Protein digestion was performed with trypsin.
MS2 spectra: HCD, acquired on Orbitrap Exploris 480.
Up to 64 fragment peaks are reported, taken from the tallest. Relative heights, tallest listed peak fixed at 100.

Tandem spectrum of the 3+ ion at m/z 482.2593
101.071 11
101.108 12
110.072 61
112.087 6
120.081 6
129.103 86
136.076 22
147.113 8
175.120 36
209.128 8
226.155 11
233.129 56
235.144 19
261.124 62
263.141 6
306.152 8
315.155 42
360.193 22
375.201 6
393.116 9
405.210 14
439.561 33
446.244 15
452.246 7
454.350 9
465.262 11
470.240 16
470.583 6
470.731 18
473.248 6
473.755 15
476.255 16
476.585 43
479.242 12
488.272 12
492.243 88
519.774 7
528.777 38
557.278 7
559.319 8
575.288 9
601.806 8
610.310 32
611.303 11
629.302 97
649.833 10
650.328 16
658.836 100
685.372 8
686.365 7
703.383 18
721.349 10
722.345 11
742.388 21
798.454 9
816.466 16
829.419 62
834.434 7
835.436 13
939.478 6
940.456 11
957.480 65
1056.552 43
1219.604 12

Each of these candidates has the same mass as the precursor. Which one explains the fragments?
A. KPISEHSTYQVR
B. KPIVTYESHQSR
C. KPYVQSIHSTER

Candidate C: KPYVQSIHSTER. The number of matched b and y ions is 5 for A, 5 for B and 17 for C.

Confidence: 99%
Matched peaks: 101.07: imm Q | 101.11: a_1 | 110.07: imm H | 112.09: imm R-NH3 | 136.08: imm Y | 175.12: y_1 | 209.13: b_2-NH3 | 226.16: b_2 | 233.13: internal PY-CO | 235.14: internal YV-CO | 261.12: internal PY | 263.14: internal YV | 306.15: y_5-H2O²⁺ | 315.16: y_5²⁺ | 360.19: internal PYV | 405.21: y_3 | 439.56: y_11³⁺ | 470.24: y_8-H2O²⁺ | 470.73: y_8-NH3²⁺ | 476.26: prec-H2O³⁺ | 476.59: prec-NH3³⁺ | 479.24: y_8²⁺ | 492.24: y_4 | 519.77: y_9-H2O²⁺ | 528.78: y_9²⁺ | 575.29: internal PYVQS | 610.31: y_10²⁺ | 629.30: y_5 | 649.83: y_11-H2O²⁺ | 650.33: y_11-NH3²⁺ | 658.84: y_11²⁺ | 685.37: b_6-H2O | 703.38: b_6 | 742.39: y_6 | 798.45: b_7-H2O | 816.47: b_7 | 829.42: y_7 | 940.46: y_8-NH3 | 957.48: y_8 | 1056.55: y_9 | 1219.60: y_10